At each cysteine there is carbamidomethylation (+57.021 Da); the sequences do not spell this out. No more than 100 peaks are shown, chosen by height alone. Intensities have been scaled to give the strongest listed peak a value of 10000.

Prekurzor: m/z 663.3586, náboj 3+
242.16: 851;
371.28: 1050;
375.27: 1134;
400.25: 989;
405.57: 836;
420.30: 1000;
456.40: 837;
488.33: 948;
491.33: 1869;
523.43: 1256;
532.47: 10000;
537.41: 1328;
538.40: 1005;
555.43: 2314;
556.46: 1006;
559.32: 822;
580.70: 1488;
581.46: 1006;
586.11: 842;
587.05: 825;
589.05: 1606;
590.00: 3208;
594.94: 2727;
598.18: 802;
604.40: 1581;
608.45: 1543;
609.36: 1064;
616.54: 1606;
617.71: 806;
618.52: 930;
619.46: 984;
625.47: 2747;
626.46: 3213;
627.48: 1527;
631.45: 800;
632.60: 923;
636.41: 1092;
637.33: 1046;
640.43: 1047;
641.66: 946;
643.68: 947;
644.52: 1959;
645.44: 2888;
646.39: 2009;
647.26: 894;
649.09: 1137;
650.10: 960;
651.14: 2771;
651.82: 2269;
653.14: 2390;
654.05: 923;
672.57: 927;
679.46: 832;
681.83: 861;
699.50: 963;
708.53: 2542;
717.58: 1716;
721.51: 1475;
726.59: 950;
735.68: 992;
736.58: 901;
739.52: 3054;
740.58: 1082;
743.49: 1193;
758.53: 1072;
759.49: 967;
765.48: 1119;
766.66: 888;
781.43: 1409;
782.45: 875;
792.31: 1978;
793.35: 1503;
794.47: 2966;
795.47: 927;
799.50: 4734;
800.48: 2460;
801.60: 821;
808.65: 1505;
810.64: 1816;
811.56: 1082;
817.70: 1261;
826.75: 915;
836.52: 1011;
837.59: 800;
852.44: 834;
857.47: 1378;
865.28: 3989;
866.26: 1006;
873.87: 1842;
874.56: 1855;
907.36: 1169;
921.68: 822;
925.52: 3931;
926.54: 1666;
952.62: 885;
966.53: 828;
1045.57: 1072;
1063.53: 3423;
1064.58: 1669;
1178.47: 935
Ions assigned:
* 420.30 = y4
* 491.33 = y5
* 604.40 = y6
* 794.47 = y7
* 966.53 = y9
* 1063.53 = y10
* 532.47 = y10^2
* 590.00 = y11^2
* 625.47 = y12^2
* 681.83 = y13^2
* 717.58 = y14^2
* 817.70 = y16^2
* 242.16 = b2
* 456.40 = b4
* 555.43 = b5
* 626.46 = b6
* 739.52 = b7
* 810.64 = b8
* 925.52 = b9
* 921.68 = b18^2
* 537.41 = b5-18
* 608.45 = b6-18
* 721.51 = b7-18
* 556.46 = b5 iso1
* 627.48 = b6 iso1
* 740.58 = b7 iso1
* 795.47 = y7 iso1
* 811.56 = b8 iso1
* 926.54 = b9 iso1
* 1064.58 = y10 iso1
Sequences that fit: {"LQLTVAIADPTAW(+3.99)IAEGSK": "high, 90%"}
Theoretical neutral mass: 1987.0626 Da
Precursor error: -4.3 ppm
Explained intensity: 40%
Bonds covered: 14 of 18
Residues the ladder does not order: L1-Q2, T11-A12, E16-S18

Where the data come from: Enzyme used for proteolysis: trypsin. Instrument used: LTQ Orbitrap Velos. Fragment masses are of low resolution, good to about 0.5 m/z.